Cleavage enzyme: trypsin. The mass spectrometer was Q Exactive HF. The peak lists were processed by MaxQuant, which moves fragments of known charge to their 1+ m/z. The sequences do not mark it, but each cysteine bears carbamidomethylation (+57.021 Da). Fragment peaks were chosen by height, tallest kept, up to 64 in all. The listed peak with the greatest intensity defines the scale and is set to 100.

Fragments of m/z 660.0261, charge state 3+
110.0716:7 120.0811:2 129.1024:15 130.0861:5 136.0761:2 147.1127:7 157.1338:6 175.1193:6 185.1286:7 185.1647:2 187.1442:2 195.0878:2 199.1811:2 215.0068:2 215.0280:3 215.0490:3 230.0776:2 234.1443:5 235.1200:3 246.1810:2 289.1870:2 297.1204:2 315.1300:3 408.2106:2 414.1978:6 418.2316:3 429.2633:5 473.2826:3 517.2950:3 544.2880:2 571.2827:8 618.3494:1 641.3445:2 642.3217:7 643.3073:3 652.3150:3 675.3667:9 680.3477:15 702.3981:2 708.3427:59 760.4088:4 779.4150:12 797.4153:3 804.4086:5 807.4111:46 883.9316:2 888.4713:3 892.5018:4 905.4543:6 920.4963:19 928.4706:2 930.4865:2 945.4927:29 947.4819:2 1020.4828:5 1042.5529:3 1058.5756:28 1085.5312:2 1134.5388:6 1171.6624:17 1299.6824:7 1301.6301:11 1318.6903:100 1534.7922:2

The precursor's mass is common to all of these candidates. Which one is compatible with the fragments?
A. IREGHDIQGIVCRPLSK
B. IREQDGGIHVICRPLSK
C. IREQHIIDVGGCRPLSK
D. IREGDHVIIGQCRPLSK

Final answer: D, IREGDHVIIGQCRPLSK. b and y ion matches: 5 for A, 5 for B, 4 for C and 13 for D.

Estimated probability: 99%
What each peak is: {"708.34": "b6", "807.41": "b7", "945.49": "y8", "1058.58": "y9", "920.50": "b8", "1171.66": "y10", "129.10": "y1-H2O", "680.35": "a6", "779.42": "a7", "571.28": "b5", "110.07": "immonium H", "147.11": "y1", "234.14": "y2", "130.09": "y1-NH3", "892.50": "a8", "760.41": "y6", "888.47": "y7", "517.30": "b9++", "928.47": "y8-NH3", "1534.79": "b13"}